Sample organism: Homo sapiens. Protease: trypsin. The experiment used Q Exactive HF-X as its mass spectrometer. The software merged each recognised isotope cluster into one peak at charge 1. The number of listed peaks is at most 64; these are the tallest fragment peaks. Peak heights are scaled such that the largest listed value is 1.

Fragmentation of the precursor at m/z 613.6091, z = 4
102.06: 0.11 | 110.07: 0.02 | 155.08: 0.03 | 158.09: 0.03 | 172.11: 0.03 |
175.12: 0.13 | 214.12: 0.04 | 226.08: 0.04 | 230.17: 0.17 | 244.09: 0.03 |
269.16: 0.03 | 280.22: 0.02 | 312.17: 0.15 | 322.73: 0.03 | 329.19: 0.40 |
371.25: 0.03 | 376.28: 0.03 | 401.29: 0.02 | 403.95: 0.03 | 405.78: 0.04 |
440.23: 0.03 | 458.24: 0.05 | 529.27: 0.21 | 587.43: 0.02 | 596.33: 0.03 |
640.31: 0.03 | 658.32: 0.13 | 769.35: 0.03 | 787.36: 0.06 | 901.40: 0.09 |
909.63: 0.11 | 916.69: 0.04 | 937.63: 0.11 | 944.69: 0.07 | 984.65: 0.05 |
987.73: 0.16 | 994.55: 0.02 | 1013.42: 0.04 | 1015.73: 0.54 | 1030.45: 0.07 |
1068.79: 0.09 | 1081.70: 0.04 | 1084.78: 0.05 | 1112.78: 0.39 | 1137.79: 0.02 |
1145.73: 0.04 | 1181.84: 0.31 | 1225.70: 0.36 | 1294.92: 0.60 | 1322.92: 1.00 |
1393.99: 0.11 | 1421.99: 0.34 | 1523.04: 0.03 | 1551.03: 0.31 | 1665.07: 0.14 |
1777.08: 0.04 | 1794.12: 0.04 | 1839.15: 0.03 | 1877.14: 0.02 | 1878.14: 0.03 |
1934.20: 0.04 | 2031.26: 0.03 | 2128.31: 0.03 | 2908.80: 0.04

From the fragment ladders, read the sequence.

The neutral mass calculated from the precursor m/z 613.6091 and charge 4+ is 2450.407 Da.

y ladder, starting at 19.018 for water plus a proton, read from the C-terminus:
y1 175.12: +156.10 = R
y3 329.19: +154.07 = a gap that may be G + P (this step gives no order)
y4 458.24: +129.05 = E
y5 529.27: +71.03 = A
y6 658.32: +129.05 = E
y7 787.36: +129.04 = E
y8 901.40: +114.04 = N
y9 1030.45: +129.05 = E
Delta mass, final y ion to intact peptide (MH+): 1420.96 = a stretch that the mass alone does not identify

Stepping through the b ions from the N-terminus, beginning from a proton (1.007):
b1 587.43: +586.42 = K(+229.16) with the terminal +229.16
b2 944.69: +357.26 = K(+229.16)
b3 1015.73: +71.04 = A
b4 1112.78: +97.05 = P
b6 1322.92: +210.14 = a gap that may be L/I + P (this step gives no order)
b7 1421.99: +99.07 = V
b8 1551.03: +129.04 = E
b9 1665.07: +114.04 = N
b10 1794.12: +129.05 = E

Reading, N- to C-terminus: (tmt)-K(tmt)K(tmt)AP<gap 210.14>VENEEAE<gap 154.07>R (unresolved stretches are given as masses).

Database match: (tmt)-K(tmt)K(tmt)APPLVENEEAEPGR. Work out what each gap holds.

210.14 = PL (calculated 210.137)
154.07 = PG (calculated 154.074)
The whole peptide comes to 2450.410 Da, against 2450.407 measured.

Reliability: high
Peaks accounted for:
- 1322.92: b6
- 1294.92: a6
- 1015.73: b3
- 329.19: y3
- 1112.78: b4
- 1421.99: b7
- 1551.03: b8
- 529.27: y5
- 230.17: cleaved tag
- 987.73: a3
- 312.17: y3-17
- 1665.07: b9
- 658.32: y6
- 175.12: y1
- 1393.99: a7
- 102.06: Imm-E
- 901.40: y8
- 944.69: b2
- 1030.45: y9
- 787.36: y7
- 458.24: y4
- 1084.78: a4
- 1794.12: b10
- 916.69: a2
- 1013.42: y9-17
- 226.08: internal EN-18
- 1777.08: b10-17
- 244.09: internal EN
- 1523.04: a8
- 640.31: y6-18
- 440.23: y4-18
- 155.08: internal PG
- 158.09: y1-17
- 769.35: y7-18
- 403.95: b5^3+
- 587.43: b1